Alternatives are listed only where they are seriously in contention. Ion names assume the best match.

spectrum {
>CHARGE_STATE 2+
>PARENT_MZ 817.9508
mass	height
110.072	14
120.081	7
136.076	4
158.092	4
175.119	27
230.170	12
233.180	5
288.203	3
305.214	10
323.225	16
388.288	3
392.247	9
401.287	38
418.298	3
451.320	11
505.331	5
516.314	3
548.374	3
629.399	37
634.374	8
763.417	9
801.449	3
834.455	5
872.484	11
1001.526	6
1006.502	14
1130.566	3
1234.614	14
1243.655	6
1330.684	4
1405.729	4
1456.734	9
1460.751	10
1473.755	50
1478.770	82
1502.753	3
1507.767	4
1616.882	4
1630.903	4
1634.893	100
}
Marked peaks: 158.092: y1-NH3+; 175.119: y1+; 288.203: y2+; 305.214: tag ion; 392.247: b1+; 401.287: y3+; 505.331: b2+; 516.314: y4+; 629.399: y5+; 634.374: b3+; 763.417: b4+; 801.449: y7+; 834.455: b5+; 872.484: y8+; 1001.526: y9+; 1006.502: b7+; 1130.566: y10+; 1234.614: b9+; 1243.655: y11+; 1634.893: precursor+
Peptide candidates:
#1 [+304.2071]-SLEEAGDLDLLR, 0.99
Modified residues: a TMTpro tag on the N-terminus
Error: +1.4 ppm
Explained intensity: 56%
Bonds covered: 10 of 11
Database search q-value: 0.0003
Protein's organism: Python bivittatus
Precursor neutral mass: 1633.887 Da

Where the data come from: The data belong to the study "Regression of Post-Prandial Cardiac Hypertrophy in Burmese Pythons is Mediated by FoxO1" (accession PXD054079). The material is from Python bivittatus. Ventricle lysed in SDS buffer, reduced/alkylated, SP3 digestion with Lys-C/trypsin, TMTpro 16-plex labelling, high-pH reversed-phase fractionation into 12 fractions, nano C18 LC on Q Exactive HF-X, HCD MS2 data-dependent top-15. Sample conditions: material: heart ventricle tissue; mixed: pooled feeding timepoints (TMT multiplex). The digest was prepared with trypsin. Acquisition was done on Q Exactive HF-X. These are deconvoluted peaks, so an ion of higher charge, the precursor included, can appear at its 1+ m/z.